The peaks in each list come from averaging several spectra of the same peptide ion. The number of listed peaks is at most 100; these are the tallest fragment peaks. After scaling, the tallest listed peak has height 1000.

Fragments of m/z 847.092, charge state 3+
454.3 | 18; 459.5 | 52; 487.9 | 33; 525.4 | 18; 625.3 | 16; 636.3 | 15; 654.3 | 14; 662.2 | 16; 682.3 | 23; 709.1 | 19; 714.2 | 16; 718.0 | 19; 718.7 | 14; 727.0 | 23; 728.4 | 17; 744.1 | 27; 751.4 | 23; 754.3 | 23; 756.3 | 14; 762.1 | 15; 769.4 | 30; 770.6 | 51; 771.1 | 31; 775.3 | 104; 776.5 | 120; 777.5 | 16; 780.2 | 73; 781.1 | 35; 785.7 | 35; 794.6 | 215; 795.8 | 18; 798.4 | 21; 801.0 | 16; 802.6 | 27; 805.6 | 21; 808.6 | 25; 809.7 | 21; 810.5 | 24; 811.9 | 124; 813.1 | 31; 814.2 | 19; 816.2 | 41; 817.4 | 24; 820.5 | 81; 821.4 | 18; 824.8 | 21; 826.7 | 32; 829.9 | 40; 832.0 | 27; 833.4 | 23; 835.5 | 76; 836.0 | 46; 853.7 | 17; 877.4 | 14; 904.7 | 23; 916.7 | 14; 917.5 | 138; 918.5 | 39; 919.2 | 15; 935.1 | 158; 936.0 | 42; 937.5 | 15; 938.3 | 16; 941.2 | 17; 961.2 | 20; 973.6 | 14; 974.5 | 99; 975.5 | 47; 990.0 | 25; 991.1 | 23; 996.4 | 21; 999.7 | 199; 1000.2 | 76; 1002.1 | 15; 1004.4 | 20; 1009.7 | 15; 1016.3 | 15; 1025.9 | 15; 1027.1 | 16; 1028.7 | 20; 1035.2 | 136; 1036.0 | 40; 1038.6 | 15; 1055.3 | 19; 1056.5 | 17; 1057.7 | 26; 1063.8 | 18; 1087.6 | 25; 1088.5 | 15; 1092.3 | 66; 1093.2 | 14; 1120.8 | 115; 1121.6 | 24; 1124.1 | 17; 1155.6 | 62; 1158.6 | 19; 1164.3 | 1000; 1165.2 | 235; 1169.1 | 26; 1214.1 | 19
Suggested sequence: LVSGNAEYFGTELALGPPYHFTR 0.99
Mods: none | Molecular formula: C118H171N29O34 | Theoretical neutral mass: 2538.2543 Da | Matched intensity: 48% | Bond coverage: 11 of 22 | Residues the ladder does not order: L1-V2, Y8-G10, T11-A14, P18-R23
Labelled peaks: 751.4 -> y13++; 776.5 -> y21+++; 811.9 -> b16++; 820.5 -> y6; 821.4 -> y6 isotope; 917.5 -> y7; 918.5 -> y7 isotope; 935.1 -> y16++; 974.5 -> y8; 975.5 -> y8 isotope; 999.7 -> y17++; 1035.2 -> y18++; 1087.6 -> y9; 1088.5 -> y9 isotope; 1092.3 -> y19++; 1120.8 -> y20++; 1164.3 -> y21++

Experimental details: In terms of species, the sample is from Schizosaccharomyces pombe. The fragments were produced by CID. Fragment m/z values are accurate only to about 0.5.